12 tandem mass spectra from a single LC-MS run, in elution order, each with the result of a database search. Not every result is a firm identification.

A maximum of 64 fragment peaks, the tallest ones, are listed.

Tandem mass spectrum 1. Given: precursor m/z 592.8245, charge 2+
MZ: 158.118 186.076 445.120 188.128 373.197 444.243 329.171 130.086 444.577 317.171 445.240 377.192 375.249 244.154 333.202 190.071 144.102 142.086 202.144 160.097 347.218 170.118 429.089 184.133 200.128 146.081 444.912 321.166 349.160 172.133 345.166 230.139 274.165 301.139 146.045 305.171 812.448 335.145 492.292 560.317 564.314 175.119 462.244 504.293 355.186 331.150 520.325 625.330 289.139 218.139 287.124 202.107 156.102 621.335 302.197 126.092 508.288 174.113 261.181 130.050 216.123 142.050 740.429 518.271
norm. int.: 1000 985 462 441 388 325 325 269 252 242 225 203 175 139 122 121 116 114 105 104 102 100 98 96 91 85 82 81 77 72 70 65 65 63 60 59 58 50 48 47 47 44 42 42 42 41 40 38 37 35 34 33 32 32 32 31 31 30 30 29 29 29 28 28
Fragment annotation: no ion series assigned
Top hit: unassigned

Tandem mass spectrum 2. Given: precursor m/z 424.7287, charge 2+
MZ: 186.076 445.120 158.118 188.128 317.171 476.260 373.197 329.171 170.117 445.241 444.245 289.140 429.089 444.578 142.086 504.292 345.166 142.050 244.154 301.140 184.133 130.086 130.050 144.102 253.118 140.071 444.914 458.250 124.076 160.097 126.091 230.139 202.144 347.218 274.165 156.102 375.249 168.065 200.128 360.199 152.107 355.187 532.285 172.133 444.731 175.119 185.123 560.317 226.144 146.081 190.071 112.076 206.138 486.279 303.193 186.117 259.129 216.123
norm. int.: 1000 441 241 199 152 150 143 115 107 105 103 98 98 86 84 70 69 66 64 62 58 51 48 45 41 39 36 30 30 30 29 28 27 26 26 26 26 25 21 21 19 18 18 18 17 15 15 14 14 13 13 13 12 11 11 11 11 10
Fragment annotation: no ion series assigned
Top hit: unassigned

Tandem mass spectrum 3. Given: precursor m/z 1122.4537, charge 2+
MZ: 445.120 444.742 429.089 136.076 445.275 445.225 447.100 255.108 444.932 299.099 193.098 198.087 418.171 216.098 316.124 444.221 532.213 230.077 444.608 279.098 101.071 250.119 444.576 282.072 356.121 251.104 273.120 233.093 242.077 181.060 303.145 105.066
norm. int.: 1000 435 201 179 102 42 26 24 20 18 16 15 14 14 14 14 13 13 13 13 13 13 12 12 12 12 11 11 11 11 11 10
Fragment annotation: no ion series assigned
Top hit: unidentified

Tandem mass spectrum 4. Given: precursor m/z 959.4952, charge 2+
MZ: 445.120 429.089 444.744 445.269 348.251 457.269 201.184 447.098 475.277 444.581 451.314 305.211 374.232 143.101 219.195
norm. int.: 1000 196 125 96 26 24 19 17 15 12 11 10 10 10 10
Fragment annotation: no ion series assigned
Top hit: unidentified

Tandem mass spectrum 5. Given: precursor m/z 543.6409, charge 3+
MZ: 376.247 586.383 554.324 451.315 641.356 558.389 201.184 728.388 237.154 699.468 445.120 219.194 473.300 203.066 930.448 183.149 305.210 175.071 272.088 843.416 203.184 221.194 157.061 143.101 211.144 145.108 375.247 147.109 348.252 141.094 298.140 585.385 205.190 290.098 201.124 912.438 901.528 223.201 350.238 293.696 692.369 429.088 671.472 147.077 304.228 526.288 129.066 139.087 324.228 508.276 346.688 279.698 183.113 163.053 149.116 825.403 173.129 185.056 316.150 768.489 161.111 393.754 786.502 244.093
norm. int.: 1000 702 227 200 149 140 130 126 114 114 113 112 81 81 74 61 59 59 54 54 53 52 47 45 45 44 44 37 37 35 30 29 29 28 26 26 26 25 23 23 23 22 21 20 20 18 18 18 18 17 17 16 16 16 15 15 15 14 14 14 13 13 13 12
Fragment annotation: no ion series assigned
Top hit: no reliable match

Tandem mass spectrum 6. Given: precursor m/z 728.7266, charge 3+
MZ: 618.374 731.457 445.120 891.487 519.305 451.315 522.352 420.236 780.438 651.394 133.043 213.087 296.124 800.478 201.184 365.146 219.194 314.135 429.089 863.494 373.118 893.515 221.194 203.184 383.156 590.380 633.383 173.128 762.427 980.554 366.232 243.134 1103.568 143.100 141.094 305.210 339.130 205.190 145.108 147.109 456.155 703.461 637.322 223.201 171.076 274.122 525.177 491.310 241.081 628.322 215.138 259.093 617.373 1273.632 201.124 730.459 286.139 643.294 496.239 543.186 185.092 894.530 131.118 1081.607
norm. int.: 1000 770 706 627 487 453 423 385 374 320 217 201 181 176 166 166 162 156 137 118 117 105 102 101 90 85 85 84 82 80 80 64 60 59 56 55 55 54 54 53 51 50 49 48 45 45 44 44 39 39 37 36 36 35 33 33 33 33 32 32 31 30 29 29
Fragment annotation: 133.04 Imm-C(cam), 173.13 int(SL-CO), 185.09 int(PD-CO), 201.12 int(SL), 213.09 int(PD), 215.14 int(LE-CO), 241.08 int(EE-H2O), 243.13 int(LE), 259.09 int(EE), 274.12 int(IC(+57.02)), 296.12 int(PDT-H2O), 305.21 tag ion, 314.14 int(PDT), 373.12 int(C(+57.02)PD), 420.24 b1, 451.32 y1, 491.31 a2, 519.31 b2, 522.35 y2, 590.38 a3, 618.37 b3, 633.38 y3-H2O, 643.29 int(PDTSLE), 651.39 y3, 703.46 a4, 731.46 b4, 762.43 y4-H2O, 780.44 y4, 863.49 a5, 891.49 b5, 893.52 y5, 894.53 y5+i, 980.55 y6, 1081.61 y7, 1103.57 b7, 1273.63 b9-H2O
Top hit: (+304.21)-DVVIC(+57.02)PDTSLEEAK(+304.21)
P(correct): 0.99
Precursor mass error: -1.2 ppm; Bond coverage: 12 of 13; Protein match: Parkinson disease protein 7 homolog (Park7, O88767)

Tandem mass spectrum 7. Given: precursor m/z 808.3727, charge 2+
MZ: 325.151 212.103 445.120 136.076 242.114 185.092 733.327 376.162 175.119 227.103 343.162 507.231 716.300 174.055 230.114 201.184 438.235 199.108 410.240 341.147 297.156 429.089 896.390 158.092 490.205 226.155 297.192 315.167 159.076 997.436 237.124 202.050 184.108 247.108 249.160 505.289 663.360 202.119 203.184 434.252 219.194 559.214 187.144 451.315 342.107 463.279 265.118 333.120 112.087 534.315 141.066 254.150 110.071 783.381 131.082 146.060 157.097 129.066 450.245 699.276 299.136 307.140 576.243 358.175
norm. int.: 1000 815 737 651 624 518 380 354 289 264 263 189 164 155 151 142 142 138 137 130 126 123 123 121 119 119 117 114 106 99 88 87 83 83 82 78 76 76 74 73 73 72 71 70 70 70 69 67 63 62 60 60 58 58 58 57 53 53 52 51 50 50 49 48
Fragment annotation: no ion series assigned
Top hit: no reliable match

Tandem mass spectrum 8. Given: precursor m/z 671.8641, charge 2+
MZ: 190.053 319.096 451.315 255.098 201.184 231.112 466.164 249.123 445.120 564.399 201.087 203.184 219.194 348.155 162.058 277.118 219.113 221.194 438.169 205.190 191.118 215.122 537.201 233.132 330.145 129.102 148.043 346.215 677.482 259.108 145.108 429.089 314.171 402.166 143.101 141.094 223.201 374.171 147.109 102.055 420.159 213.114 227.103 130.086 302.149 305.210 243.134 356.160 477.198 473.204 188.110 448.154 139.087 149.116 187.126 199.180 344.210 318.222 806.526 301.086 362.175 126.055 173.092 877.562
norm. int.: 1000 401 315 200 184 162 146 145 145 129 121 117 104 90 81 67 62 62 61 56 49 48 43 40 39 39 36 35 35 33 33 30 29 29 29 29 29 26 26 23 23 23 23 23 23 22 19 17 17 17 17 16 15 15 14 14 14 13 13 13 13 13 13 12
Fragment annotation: 102.06 Imm-E, 162.06 a1, 173.09 int(AE-CO), 190.05 b1, 191.12 int(FA-CO), 201.09 int(AE), 219.11 int(FA), 243.13 int(EL), 249.12 int(EF-CO), 255.10 b2-CH4SO, 259.11 int(EF-H2O), 277.12 int(EF), 301.09 b2-H2O, 305.21 tag ion, 314.17 int(AEL), 319.10 b2, 330.15 int(EFA-H2O), 348.16 int(EFA), 402.17 b3-CH4SO, 438.17 a3, 448.15 b3-H2O, 451.32 y1, 466.16 b3, 473.20 b4-CH4SO, 477.20 int(EFAE), 537.20 b4, 564.40 y2, 677.48 y3, 806.53 y4, 877.56 y5
Top hit: (+42.01)-M(+15.99)EFAELIK(+304.21)
P(correct): 0.99
Precursor mass error: -1.5 ppm; Bond coverage: 7 of 7; Protein match: Myotubularin-related protein 9 (Mtmr9, A6K6G4)

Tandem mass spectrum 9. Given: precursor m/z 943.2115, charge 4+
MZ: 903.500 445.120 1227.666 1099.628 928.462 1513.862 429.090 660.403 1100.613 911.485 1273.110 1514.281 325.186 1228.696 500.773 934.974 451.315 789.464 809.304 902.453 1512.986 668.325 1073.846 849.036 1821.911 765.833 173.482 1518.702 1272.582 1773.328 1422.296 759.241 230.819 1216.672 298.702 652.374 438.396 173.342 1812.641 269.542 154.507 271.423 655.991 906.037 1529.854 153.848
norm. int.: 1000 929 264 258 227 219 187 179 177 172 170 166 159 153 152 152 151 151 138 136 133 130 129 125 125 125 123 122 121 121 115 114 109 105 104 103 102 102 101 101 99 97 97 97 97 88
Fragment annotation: 325.19 int(PVQ), 451.32 y1, 652.37 y3, 660.40 b3, 789.46 b4, 903.50 b5, 928.46 y5, 1099.63 b7, 1100.61 b7+i, 1227.67 b8
Top hit: (+304.21)-ELLENPVQPINDM(+15.99)SYFGC(+57.02)LDSVM(+15.99)ENSK(+304.21)
P(correct): 0.90
Precursor mass error: +0.6 ppm; Bond coverage: 8 of 26

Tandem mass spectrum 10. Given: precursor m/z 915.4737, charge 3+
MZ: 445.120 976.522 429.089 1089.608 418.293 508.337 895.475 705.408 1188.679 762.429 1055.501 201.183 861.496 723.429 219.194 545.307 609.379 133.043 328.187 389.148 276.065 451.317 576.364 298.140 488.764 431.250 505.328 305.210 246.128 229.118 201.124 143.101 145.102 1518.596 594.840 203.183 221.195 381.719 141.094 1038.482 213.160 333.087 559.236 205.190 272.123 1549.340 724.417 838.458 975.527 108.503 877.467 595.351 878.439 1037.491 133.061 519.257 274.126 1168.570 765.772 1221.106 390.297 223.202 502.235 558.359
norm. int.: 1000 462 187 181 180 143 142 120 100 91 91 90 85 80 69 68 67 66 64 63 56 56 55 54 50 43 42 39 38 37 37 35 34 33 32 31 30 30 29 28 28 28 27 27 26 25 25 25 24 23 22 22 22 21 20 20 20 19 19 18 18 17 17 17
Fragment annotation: 133.04 Imm-C(cam), 201.12 int(DI-CO), 213.16 int(IV), 229.12 int(DI), 246.13 int(C(+57.02)L-CO), 272.12 int(GVD), 274.13 int(C(+57.02)L), 276.07 int(DC(+57.02)), 305.21 tag ion, 328.19 int(VDI), 333.09 int(C(+57.02)GD), 389.15 int(LDC(+57.02)), 390.30 a1, 418.29 b1, 451.32 y1, 502.24 int(LDC(+57.02)L), 505.33 b2, 508.34 y2, 519.26 y7-H2O²⁺, 558.36 b3-H2O, 576.36 b3, 609.38 y3, 705.41 b4, 723.43 y4, 762.43 b5, 838.46 y5, 861.50 b6, 877.47 y6-H2O, 895.48 y6, 976.52 b7, 1037.49 y7-H2O, 1038.48 y7-NH3, 1055.50 y7, 1089.61 b8, 1188.68 b9
Top hit: (+304.21)-ISAEGVDIVLDC(+57.02)LC(+57.02)GDNTGK(+304.21)
P(correct): 0.99
Precursor mass error: +0.4 ppm; Bond coverage: 16 of 19; Protein match: Vesicle amine transport 1-like (Vat1l, M0R3N4)

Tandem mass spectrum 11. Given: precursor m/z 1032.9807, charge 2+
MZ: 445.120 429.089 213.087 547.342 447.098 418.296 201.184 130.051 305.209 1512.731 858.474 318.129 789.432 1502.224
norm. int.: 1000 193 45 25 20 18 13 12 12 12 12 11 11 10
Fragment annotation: no ion series assigned
Top hit: no reliable match

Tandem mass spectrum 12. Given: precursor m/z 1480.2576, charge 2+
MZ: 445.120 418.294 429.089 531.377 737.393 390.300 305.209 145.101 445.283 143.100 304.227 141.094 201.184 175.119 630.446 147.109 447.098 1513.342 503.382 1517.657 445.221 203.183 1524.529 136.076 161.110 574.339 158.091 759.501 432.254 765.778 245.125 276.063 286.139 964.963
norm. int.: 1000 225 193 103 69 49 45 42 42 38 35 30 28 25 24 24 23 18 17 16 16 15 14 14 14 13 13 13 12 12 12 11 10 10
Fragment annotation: 136.08 Imm-Y, 158.09 y1-NH3, 175.12 y1, 245.13 y2-NH3, 286.14 int(VEG), 305.21 tag ion, 390.30 a1, 418.29 b1, 432.25 y4, 503.38 a2, 531.38 b2, 574.34 y6, 630.45 b3, 737.39 y7, 759.50 b4
Top hit: (+304.21)-ILVEGIGEVQEYVDVC(+57.02)DYAAGLSR
P(correct): 0.90
Precursor mass error: +1.9 ppm; Bond coverage: 8 of 23; Protein match: Alpha-aminoadipic semialdehyde dehydrogenase (Aldh7a1, Q64057)

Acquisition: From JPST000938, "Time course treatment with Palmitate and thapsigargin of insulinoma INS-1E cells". This sample is of Rattus rattus origin. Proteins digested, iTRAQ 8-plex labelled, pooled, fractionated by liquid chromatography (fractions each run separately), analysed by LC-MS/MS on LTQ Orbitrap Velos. Recorded for this sample: material: INS-1E insulinoma cells; strain: INS-1E. Cleaved with trypsin. Tandem mass spectra were obtained on LTQ Orbitrap Velos by means of HCD fragmentation.